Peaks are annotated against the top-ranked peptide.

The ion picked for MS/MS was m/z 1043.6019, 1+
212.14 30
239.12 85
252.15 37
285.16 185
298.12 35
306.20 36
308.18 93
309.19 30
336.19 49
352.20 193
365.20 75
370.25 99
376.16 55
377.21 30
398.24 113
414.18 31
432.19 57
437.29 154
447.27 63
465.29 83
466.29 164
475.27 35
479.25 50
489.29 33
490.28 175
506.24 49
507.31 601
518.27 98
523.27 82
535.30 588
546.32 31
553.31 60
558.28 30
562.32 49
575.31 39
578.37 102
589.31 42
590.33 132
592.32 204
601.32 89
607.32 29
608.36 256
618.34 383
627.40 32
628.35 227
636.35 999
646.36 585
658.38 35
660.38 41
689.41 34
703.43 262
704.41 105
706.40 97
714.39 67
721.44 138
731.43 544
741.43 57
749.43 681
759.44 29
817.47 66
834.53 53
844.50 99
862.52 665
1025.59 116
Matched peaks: 646.36 y5, 759.44 y6 +L, 285.16 b3 +GLN, 398.24 b4 +L, 535.30 b5 +H, 636.35 b6 +T, 749.43 b7 +L, 862.52 b8 +L, 628.35 y5-H2O, 741.43 y6-H2O, 518.27 b5-NH3, 618.34 b6-H2O, 731.43 b7-H2O, 844.50 b8-H2O, 370.25 a4, 507.31 a5, 608.36 a6, 721.44 a7, 834.53 a8, 1025.59 precursor-H2O, 239.12 internal HT, 352.20 internal LHT, 365.20 internal NLH, 465.29 internal LHTL
ID: GLNLHTLLY, probability 99%
Modifications: none; Elemental formula: C49H78N12O13; Calculated mass: 1042.5811 Da; Error: +12.9 ppm; Share of listed intensity explained: 71%; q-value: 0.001; Protein: Basement membrane-specific heparan sulfate proteoglycan core protein (HSPG2, P98160); Position in protein: 4045-4053; Observed mass: 1042.595 Da

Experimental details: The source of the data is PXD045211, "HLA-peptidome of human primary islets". Organism(s): Homo sapiens. The sample: material: pancreatic islets; clinical group: non-diabetic donor; treatment: none (untreated); extract: HLA class I-bound peptides (W6/32 immunoprecipitation). The peptides under study were measured in the absence of a protease digestion step. The peptides were measured on timsTOF SCP.